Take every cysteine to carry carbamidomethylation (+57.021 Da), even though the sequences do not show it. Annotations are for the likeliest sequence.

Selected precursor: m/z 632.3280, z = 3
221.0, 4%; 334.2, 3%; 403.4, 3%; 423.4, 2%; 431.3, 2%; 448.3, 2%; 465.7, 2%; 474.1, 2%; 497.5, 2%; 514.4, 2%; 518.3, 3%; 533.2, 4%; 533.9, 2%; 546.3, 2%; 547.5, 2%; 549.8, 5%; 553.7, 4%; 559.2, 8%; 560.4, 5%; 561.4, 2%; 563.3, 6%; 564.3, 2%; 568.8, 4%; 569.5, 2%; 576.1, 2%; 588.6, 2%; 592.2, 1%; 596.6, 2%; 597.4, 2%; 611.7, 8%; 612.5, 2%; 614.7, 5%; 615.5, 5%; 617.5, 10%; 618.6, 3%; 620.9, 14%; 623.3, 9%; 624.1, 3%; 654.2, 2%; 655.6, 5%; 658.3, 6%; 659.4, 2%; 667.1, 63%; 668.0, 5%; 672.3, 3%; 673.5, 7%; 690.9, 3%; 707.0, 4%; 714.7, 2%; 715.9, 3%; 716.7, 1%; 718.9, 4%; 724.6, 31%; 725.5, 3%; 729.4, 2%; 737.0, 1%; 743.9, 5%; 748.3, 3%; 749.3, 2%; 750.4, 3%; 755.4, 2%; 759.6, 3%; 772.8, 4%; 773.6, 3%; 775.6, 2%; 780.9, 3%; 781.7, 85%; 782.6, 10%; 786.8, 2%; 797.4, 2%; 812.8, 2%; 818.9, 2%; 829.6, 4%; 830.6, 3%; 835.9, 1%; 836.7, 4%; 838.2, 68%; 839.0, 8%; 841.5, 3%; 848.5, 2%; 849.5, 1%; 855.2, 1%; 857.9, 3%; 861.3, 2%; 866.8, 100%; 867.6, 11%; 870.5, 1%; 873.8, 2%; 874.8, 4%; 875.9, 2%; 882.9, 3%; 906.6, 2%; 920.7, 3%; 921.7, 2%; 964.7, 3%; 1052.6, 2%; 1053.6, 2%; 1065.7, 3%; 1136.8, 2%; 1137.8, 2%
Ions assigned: 673.5: y_5, 964.7: y_7, 1065.7: y_8, 1136.8: y_9, 568.8: y_9^2, 667.1: y_11^2, 724.6: y_12^2, 781.7: y_13^2, 838.2: y_14^2, 559.2: y_14^3, 866.8: y_15^2, 221.0: b_2, 334.2: b_3, 448.3: b_4, 563.3: b_5, 546.3: b_5-17, 564.3: b_5 M+1, 1137.8: y_9 M+1
Putative peptide: YGLNDPVATQYLHYLK
Posterior probability: 0.99
Mods: none
Chemical formula: C89H131N21O25
Intensity explained: 59%
Cleavages seen: 9 of 15
From protein: Oligopeptide transport system permease protein (NWMN_0856, A0A0H3KFE0)
Protein positions: 52-67
Residues whose order the peaks leave open: P6-V7, Q10-Y11, L12-K16

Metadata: The sample material stems from Staphylococcus aureus subsp. aureus str. Newman. Proteins were subjected to digestion with trypsin. Fragmentation was done with CID. Fragments were measured at unit resolution, so match them within 0.5 m/z.